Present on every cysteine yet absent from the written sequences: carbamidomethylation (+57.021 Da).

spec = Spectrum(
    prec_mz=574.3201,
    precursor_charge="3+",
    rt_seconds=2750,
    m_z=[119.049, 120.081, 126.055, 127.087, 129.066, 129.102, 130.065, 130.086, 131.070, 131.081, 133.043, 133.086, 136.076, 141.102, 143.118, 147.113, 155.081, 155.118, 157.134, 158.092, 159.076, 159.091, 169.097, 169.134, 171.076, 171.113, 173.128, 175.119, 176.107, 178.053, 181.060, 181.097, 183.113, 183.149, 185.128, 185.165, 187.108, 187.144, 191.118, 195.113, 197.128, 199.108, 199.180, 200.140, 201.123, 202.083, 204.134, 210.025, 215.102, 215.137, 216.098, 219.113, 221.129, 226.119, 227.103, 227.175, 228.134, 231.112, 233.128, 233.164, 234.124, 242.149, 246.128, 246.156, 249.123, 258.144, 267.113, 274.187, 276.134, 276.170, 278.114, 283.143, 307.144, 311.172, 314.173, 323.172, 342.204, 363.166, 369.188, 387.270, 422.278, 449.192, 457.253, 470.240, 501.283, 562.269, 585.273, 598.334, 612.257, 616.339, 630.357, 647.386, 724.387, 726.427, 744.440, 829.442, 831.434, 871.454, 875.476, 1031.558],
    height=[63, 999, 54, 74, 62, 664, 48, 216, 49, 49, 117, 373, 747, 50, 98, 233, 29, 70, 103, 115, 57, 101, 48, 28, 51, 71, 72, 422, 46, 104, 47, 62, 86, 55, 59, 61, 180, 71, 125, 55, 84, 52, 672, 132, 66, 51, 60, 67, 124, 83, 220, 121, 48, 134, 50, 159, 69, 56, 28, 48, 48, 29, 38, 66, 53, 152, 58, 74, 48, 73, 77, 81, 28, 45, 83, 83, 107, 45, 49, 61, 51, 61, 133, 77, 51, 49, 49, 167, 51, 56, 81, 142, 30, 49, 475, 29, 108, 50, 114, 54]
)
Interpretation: ILTNFTGVMPPQFKK, near certain, 99%
Elemental formula: C81H129N19O20S
Theoretical neutral mass: 1719.9382 Da
Mass error: +0.2 ppm
Explained intensity: 39%
Backbone bonds with an ion: 7 of 14
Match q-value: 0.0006
Residues whose order the peaks leave open: T3-T6, G7-V8, P11-Q12, F13-K14
Assignments: 120.081 [immonium F]; 129.102 [y1-H2O]; 130.086 [y1-NH3]; 147.113 [y1]; 199.180 [a2]; 227.175 [b2]; 258.144 [internal TGV]; 323.172 [internal PPQ]; 363.166 [internal TNF]; 422.278 [y3]; 470.240 [internal PPQF]; 501.283 [internal PQFK]; 598.334 [internal PPQFK]; 630.357 [y5-NH3]; 647.386 [y5]; 744.440 [y6]; 829.442 [b8-NH3]; 875.476 [y7]; 1031.558 [y9]

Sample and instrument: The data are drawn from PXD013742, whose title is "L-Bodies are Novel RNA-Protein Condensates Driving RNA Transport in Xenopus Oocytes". Derived from Xenopus laevis. The proteins underwent trypsin digestion. MS instrument: Q Exactive.